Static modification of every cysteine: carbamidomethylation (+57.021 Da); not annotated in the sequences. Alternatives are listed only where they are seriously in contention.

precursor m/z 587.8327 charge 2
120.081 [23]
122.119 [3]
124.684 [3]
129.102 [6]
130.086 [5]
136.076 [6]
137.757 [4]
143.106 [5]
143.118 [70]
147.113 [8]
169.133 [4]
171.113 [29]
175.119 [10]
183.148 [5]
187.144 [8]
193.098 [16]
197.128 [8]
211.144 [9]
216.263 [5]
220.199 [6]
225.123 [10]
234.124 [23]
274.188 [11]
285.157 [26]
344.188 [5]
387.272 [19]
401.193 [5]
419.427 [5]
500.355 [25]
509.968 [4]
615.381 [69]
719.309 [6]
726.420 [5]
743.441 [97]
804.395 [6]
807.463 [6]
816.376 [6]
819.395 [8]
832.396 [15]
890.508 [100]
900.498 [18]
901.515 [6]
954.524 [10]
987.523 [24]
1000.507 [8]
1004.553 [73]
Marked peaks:
175.119: y1 +R
274.188: y2 +V
387.272: y3 +I
500.355: y4 +L
615.381: y5 +D
743.441: y6 +Q
890.508: y7 +F
1004.553: y8 +N
171.113: b2 +GL
285.157: b3 +N
726.420: y6-NH3
987.523: y8-NH3
143.118: a2
120.081: imm(F)
Proposed peptides:
1) GLNFQDLIVR: 99%
Modified residues: none | Monoisotopic mass: 1173.6506 Da | Share of listed intensity explained: 70% | Cleavages seen: 8 of 9 | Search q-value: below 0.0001 | Measured neutral mass: 1173.651 Da | Order not fixed by the main ion series: G1-L2

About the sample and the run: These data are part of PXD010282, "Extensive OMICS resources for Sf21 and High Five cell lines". Organisms in this study: Spodoptera frugiperda and Trichoplusia ni. Recorded for this sample: strain: High Five; material: cells; extract: tryptic peptides, high pH reversed-phase prefractionated; method: MaxQuant Andromeda peak list, HCD FTMS. The protease here was trypsin. The peak lists were processed by MaxQuant, which moves fragments of known charge to their 1+ m/z.